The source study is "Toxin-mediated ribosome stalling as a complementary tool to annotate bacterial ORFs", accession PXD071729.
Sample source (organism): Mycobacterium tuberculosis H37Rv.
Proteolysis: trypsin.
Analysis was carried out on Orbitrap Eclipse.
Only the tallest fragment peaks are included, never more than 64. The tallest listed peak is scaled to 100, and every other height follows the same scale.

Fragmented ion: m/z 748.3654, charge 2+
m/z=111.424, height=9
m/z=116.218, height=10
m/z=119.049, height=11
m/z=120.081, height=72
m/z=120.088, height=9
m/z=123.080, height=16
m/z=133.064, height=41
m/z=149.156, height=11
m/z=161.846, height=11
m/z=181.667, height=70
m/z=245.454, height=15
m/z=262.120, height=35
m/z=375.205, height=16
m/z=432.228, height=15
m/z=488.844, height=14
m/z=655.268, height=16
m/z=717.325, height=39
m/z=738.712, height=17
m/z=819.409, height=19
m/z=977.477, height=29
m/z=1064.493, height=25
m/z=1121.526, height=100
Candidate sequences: {"HVQERDVEAGEAR": "toss-up"}
Identified fragments:
375.205 y_3
432.228 y_4
1064.493 b_9
1121.526 b_10